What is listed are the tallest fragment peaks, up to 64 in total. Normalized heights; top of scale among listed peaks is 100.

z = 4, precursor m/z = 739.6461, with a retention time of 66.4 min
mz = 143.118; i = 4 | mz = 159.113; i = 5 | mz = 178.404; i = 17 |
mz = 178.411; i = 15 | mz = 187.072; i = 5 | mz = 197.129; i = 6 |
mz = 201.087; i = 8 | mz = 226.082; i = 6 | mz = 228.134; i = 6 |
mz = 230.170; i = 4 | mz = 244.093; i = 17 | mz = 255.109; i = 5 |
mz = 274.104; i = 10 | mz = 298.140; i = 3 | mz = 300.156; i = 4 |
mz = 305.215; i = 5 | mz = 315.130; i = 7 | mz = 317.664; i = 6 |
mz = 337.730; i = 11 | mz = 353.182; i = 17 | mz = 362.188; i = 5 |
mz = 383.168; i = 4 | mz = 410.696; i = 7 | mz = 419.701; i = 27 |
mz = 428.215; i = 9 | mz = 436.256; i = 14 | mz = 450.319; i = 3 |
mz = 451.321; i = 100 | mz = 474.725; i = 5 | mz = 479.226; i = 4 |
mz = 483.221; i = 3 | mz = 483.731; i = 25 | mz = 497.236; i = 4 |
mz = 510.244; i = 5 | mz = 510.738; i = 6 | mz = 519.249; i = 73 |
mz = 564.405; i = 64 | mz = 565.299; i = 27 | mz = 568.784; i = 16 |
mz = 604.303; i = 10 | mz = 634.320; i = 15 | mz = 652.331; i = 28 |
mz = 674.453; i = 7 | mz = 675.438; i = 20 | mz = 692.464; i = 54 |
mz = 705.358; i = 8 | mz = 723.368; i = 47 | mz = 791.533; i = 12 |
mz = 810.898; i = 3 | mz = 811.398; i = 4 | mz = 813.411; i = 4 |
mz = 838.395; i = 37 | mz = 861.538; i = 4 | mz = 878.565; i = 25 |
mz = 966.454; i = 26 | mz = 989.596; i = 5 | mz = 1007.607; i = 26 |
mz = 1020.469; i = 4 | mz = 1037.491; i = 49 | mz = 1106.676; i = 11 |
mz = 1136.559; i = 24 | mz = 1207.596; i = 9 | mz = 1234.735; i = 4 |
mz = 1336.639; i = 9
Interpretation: [+304.2071]-MESADQAVAELNGTQVESVQLK[+304.2071] - 0.99
Elemental formula: C113[13C]14H213N29[15N]4O44S
From protein: Negative elongation factor E (NELFE, P18615)
Residues: 305-326
Organism: Homo sapiens
Order not shown by the fragments: L11-T14
Assigned peaks: 187.072 is int(AD) | 201.087 is int(AE) | 228.134 is int(LN) | 244.093 is int(DQ) | 274.104 is int(SAD) | 300.156 is int(VAE) | 305.215 is cleaved tag | 315.130 is int(ADQ) | 428.215 is int(AELN) | 436.256 is b1 | 451.321 is y1 | 564.405 is y2 | 565.299 is b2 | 634.320 is b3-H2O | 652.331 is b3 | 674.453 is y3-H2O | 675.438 is y3-NH3 | 692.464 is y3 | 705.358 is b4-H2O | 723.368 is b4 | 791.533 is y4 | 838.395 is b5 | 861.538 is y5-NH3 | 878.565 is y5 | 966.454 is b6 | 989.596 is y6-H2O | 1007.607 is y6 | 1020.469 is b7-NH3 | 1037.491 is b7 | 1106.676 is y7 | 1136.559 is b8 | 1207.596 is b9 | 1234.735 is y8 | 1336.639 is b10

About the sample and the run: The analysed material came from Homo sapiens. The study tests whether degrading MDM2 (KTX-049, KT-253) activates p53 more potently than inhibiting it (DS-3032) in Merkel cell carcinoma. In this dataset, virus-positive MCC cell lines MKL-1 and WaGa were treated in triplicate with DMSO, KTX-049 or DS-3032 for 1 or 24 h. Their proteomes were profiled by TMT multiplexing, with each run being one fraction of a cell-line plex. Digest: trypsin. Instrument: Orbitrap Fusion Lumos (fragmentation by HCD).